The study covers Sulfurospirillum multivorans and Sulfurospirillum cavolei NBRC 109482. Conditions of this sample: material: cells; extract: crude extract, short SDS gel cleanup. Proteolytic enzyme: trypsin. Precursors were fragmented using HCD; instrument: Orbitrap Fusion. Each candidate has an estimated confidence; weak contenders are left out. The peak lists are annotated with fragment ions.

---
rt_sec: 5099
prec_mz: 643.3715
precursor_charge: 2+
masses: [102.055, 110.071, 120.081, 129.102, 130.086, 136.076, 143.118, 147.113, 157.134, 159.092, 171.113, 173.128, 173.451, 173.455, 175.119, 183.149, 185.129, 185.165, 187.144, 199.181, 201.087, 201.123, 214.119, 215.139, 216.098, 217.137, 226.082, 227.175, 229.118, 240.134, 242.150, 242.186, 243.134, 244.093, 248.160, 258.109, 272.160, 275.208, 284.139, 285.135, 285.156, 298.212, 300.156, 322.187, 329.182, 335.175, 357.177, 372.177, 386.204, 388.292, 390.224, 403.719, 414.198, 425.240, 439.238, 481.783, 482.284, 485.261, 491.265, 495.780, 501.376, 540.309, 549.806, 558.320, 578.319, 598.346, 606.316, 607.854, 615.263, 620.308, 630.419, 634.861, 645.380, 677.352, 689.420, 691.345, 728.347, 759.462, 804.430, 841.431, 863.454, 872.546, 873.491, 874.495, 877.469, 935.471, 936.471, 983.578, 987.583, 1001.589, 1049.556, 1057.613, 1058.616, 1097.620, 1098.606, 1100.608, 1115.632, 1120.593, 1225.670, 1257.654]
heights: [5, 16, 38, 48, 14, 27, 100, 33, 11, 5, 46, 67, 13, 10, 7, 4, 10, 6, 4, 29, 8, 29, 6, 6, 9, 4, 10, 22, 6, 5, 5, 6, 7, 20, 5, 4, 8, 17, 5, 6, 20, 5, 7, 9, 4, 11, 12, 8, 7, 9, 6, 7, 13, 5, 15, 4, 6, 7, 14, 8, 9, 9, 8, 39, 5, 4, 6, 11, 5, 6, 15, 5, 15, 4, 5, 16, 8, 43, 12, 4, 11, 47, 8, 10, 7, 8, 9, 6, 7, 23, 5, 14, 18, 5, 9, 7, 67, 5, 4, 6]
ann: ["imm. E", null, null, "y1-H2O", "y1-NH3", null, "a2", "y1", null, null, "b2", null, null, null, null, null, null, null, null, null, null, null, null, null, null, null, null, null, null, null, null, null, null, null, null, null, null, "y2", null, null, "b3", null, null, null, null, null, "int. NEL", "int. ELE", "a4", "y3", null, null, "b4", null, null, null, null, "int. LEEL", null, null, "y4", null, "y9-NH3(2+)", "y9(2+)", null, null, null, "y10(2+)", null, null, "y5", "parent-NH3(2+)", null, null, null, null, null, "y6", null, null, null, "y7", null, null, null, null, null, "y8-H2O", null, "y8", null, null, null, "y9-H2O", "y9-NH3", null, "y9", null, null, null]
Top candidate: AVNELEELLKK (99%)
Mods: none
Formula: C57H100N14O19
Calculated monoisotopic mass: 1284.7289 Da
Error: -0.4 ppm
Bond coverage: 10 of 10
From protein: Fumarate reductase flavoprotein subunit (frdA, A0AA86AJI6)
Protein's organism: Sulfurospirillum multivorans
Neutral mass: 1284.728 Da
Peptide ends: one end was not made by the enzyme
Order not shown by the fragments: none